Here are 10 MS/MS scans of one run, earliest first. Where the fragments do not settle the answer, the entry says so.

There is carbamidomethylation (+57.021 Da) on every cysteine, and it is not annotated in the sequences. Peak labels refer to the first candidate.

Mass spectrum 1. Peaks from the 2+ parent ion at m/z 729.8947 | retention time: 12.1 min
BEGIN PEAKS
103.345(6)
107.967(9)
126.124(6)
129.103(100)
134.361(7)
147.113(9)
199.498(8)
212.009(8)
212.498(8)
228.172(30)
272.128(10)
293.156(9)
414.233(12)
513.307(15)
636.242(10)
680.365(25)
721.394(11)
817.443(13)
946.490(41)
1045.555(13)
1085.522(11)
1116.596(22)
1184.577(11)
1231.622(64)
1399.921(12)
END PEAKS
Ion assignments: y1 = 147.113, y7 = 817.443, y8 = 946.490, y9 = 1045.555, y10 = 1116.596, y11 = 1231.622, y12++ = 680.365, b2 = 228.172, b4 = 414.233, b5 = 513.307, b10 = 1085.522, b11 = 1184.577, y1-H2O = 129.103, precursor-NH3++ = 721.394
Potential peptides:
* VKDAVEQ(deam)QGEVKK | 0.50
* VKDAVEQQ(deam)GEVKK | 0.45
The peaks do not settle the modification site.
Protein: Cell growth-regulating nucleolar protein (LYAR, Q9NX58); Protein positions: 174-186; Organism: Homo sapiens

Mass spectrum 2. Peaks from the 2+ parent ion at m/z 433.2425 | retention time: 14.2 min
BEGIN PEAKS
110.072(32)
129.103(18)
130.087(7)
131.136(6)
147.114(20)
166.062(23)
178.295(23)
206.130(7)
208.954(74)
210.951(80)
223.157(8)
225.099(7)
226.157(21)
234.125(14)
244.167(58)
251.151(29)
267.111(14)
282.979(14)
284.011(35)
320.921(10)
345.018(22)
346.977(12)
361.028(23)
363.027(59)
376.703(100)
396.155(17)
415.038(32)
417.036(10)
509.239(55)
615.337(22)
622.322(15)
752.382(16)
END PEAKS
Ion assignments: y1 = 147.114, y2 = 244.167, y5 = 615.337, y6++ = 376.703, b2 = 251.151, b4 = 509.239, b5 = 622.322, y1-H2O = 129.103, y1-NH3 = 130.087, y2-H2O = 226.157, a2 = 223.157, int HE = 267.111, int HEE = 396.155, imm(H) = 110.072
Potential peptides:
* IHEELPK | 0.99
Modified residues: none; Calculated monoisotopic mass: 864.4705 Da; Cleavages seen: 5 of 6; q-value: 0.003; Protein: Guanine nucleotide-binding protein-like 3 (GNL3, Q9BVP2); Protein positions: 469-475; Organism: Homo sapiens; Specificity: one end was not made by the enzyme

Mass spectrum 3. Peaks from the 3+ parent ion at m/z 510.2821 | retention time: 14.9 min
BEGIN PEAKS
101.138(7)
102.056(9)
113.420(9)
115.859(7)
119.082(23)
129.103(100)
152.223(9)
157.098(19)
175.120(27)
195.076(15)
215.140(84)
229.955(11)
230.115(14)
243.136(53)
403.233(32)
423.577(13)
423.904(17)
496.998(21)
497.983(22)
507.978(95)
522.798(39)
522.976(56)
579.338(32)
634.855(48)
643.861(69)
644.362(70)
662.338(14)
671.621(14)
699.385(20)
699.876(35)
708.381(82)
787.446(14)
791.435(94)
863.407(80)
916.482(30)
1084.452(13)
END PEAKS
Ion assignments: y1 = 175.120, y3 = 403.233, y6 = 787.446, y7 = 916.482, y8++ = 522.798, y9++ = 579.338, y10++ = 643.861, y11++ = 708.381, b2 = 243.136, y10-H2O++ = 634.855, y11-H2O++ = 699.385, y11-NH3++ = 699.876, a2 = 215.140, imm(E) = 102.056, y10++ 13C = 644.362
Potential peptides:
* LEELKQ(deam)QQKLDR | 0.95
Modified residues: deamidation on Q6; Calculated monoisotopic mass: 1527.8257 Da; Cleavages seen: 8 of 11; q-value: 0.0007; Protein: Guanine nucleotide-binding protein-like 3 (GNL3, Q9BVP2); Protein positions: 71-82; Organism: Homo sapiens

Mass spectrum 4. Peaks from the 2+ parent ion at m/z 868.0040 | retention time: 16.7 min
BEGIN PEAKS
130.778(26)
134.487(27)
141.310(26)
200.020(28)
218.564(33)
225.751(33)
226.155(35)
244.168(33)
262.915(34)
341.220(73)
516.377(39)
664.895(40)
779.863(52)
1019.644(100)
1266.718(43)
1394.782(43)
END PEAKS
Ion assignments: y2 = 244.168, y3 = 341.220, y9 = 1019.644, b12 = 1266.718, b13 = 1394.782, y2-H2O = 226.155
Potential peptides:
* ALTESTLPKPVQ(deam)KPPK | 0.65

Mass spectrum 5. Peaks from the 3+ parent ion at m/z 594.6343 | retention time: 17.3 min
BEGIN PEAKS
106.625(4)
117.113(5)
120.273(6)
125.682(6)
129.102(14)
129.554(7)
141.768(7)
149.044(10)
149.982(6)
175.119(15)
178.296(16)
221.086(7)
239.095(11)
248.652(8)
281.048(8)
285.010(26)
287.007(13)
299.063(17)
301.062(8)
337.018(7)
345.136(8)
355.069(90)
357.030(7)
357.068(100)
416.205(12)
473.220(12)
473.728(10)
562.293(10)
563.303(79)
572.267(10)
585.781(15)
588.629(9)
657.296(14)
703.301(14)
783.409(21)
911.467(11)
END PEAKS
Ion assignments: y1 = 175.119, y4++ = 248.652, y7 = 783.409, y8 = 911.467, y10++ = 563.303, b5 = 657.296, precursor-H2O+++ = 588.629
Potential peptides:
* QQREDITQSAQ(deam)HALR | 0.85
Modified residues: deamidation on Q11; Calculated monoisotopic mass: 1780.8816 Da; Cleavages seen: 5 of 14; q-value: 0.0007; Protein: Interleukin enhancer-binding factor 3 (ILF3, Q12906); Protein positions: 309-323; Organism: Homo sapiens

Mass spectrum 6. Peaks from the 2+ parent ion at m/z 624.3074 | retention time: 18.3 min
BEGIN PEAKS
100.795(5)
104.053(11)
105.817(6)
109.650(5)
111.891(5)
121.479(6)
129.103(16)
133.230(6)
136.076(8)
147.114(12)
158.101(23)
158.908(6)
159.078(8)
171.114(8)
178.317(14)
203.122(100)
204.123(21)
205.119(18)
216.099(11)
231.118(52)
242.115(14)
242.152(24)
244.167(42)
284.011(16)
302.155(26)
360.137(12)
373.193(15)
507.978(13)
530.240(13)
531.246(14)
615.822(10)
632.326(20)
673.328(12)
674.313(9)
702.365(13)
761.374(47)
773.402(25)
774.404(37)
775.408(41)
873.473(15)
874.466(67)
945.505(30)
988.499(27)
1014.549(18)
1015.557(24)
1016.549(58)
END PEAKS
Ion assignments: y1 = 147.114, y5 = 632.326, y6 = 761.374, y7 = 874.466, y8 = 988.499, b2 = 159.078, y1-H2O = 129.103, b3-H2O = 242.115
Potential peptides:
* ASTNLQ(deam)DQLEK | 0.95
Modified residues: deamidation on Q6; Calculated monoisotopic mass: 1246.6041 Da; Cleavages seen: 6 of 10; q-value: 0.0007; Protein: Double-stranded RNA-binding protein Staufen homolog 2 (STAU2, Q9NUL3); Protein positions: 377-387; Organism: Homo sapiens

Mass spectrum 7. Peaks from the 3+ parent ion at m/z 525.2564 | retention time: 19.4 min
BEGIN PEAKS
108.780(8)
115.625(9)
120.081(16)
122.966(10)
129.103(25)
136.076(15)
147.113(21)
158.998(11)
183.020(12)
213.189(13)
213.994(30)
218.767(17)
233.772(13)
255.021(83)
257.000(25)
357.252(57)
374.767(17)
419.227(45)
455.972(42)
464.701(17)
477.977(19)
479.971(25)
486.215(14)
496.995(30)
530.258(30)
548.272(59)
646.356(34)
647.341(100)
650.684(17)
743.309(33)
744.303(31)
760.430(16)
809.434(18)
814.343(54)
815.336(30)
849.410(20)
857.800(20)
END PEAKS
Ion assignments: y1 = 147.113, y4 = 419.227, y5 = 548.272, y6 = 647.341, y7 = 760.430, b6 = 743.309, b7 = 814.343, y1-H2O = 129.103, y5-H2O = 530.258
Potential peptides:
* CPQVEEAIVQ(deam)SGQK | 0.90
Modified residues: deamidation on Q10; Calculated monoisotopic mass: 1572.7454 Da; Cleavages seen: 6 of 13; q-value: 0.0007; Protein: Guanine nucleotide-binding protein-like 3 (GNL3, Q9BVP2); Protein positions: 158-171; Organism: Homo sapiens

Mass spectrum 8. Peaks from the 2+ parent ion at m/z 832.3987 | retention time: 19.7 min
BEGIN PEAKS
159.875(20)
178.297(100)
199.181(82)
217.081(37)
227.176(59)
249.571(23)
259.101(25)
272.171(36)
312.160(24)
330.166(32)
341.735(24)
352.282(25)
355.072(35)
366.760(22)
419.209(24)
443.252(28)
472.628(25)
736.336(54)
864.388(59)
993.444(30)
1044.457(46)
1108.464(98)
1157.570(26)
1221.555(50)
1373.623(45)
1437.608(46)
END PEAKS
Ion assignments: y2 = 272.171, y3 = 419.209, y6 = 736.336, y7 = 864.388, y8 = 993.444, y9 = 1108.464, y10 = 1221.555, y12 = 1437.608, b2 = 227.176, b4 = 443.252, y9-CH4SO = 1044.457, y12-CH4SO = 1373.623, a2 = 199.181, int SE = 217.081, int LSE = 330.166
Potential peptides:
* LLSELDQ(deam)QSTEM(ox)PR | 0.95
Modified residues: deamidation on Q7 and oxidation on M12; Calculated monoisotopic mass: 1662.7771 Da; Cleavages seen: 8 of 13; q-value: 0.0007; Protein: Double-stranded RNA-binding protein Staufen homolog 1 (STAU1, O95793); Protein positions: 552-565; Organism: Homo sapiens

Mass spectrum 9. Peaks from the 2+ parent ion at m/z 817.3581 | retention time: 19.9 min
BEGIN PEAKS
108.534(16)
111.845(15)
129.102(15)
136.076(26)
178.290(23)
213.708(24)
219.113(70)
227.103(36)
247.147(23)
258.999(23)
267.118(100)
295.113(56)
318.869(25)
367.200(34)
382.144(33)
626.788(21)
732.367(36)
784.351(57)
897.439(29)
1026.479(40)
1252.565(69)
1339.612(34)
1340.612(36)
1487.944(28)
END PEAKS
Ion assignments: y3 = 367.200, y7 = 784.351, y8 = 897.439, y9 = 1026.479, y11 = 1252.565, y11++ = 626.788, y12 = 1339.612, b2 = 295.113, b3 = 382.144, y1-H2O = 129.102, a2 = 267.118, int PE = 227.103, imm(Y) = 136.076, y12 13C = 1340.612
Potential peptides:
* YMSPEQ(deam)ISSQDYGK | 0.90
Modified residues: deamidation on Q6; Calculated monoisotopic mass: 1632.6978 Da; Cleavages seen: 6 of 13; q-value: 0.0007; Protein: Interferon-induced, double-stranded RNA-activated protein kinase (EIF2AK2, P19525); Protein positions: 454-467; Organism: Homo sapiens

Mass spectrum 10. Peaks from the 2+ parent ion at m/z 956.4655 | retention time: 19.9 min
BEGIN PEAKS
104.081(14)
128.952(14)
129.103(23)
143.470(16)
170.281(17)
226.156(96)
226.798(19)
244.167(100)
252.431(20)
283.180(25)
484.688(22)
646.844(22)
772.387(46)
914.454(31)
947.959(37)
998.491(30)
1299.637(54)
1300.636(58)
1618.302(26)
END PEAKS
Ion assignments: y2 = 244.167, y7 = 772.387, y9 = 998.491, y12 = 1299.637, b9 = 914.454, y1-H2O = 129.103, y2-H2O = 226.156, precursor-NH3++ = 947.959, int GPK = 283.180, y12 13C = 1300.636
Potential peptides:
* GWSGPKPGFPEPTN(deam)NTPK | 0.35
* GWSGPKPGFPEPTNN(deam)TPK | 0.20
The peaks do not settle the modification site.

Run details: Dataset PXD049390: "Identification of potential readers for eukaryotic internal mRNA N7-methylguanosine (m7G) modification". This one is from Homo sapiens. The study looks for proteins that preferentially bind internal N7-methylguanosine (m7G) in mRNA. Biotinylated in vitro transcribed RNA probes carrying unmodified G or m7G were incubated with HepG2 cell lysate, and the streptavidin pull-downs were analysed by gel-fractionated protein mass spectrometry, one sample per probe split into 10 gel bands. Sample conditions: strain: HepG2; material: cell lysate; extract: biotinylated RNA probe streptavidin pull-down; fraction: gel band 04. Protein digestion was performed with trypsin. Instrument | Orbitrap Fusion Lumos.